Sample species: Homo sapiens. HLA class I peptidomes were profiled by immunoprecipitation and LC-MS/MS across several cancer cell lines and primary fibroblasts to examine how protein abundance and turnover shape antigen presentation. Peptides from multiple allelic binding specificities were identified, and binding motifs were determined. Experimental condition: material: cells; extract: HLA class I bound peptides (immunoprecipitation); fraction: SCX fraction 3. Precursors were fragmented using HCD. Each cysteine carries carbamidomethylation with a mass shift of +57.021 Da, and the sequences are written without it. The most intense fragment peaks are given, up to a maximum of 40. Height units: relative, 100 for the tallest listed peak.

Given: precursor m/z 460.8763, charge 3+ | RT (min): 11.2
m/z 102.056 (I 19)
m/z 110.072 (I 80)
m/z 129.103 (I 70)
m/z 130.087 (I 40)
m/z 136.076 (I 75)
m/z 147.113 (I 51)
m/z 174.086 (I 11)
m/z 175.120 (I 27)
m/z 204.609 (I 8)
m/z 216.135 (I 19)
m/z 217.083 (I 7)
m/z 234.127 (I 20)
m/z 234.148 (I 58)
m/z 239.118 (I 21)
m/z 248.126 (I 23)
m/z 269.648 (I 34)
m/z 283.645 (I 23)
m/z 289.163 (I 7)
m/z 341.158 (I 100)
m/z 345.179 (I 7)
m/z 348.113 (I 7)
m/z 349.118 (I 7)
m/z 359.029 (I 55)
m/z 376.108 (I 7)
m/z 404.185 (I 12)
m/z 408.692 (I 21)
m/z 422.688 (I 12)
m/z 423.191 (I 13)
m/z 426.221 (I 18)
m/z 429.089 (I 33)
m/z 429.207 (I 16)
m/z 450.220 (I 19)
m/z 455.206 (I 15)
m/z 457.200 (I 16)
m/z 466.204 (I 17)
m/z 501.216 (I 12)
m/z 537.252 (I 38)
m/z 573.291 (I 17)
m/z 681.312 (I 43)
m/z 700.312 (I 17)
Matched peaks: 147.113 -> y1 +K; 234.148 -> y2 +S; 450.220 -> y4 +SE; 537.252 -> y5 +S; 700.312 -> y6 +Y; 204.609 -> b3(2+) +HRN; 248.126 -> b4(2+) +S; 283.645 -> b5(2+) +A; 681.312 -> b6 +D; 341.158 -> b6(2+); 422.688 -> b7(2+) +Y; 466.204 -> b8(2+) +S; 129.103 -> y1-H2O; 130.087 -> y1-NH3; 216.135 -> y2-H2O; 345.179 -> y3-H2O; 239.118 -> b4-H2O(2+); 457.200 -> b8-H2O(2+); 501.216 -> b9-NH3(2+); 455.206 -> precursor-NH3(3+); 217.083 -> int(SE); 102.056 -> Imm-E; 110.072 -> Imm-H; 136.076 -> Imm-Y
ID: HRNSADYSSESK
Estimated confidence: very strong
Competing matches: none
Modifications: none | Mass error: +0.4 ppm | Intensity explained: 72% | Protein: Transducin-like enhancer protein 4 (TLE4, Q04727) | Location: 219-230 | Species: Homo sapiens | Measured neutral mass: 1379.607 Da | Order taken from the database: H1-N3, S9-E10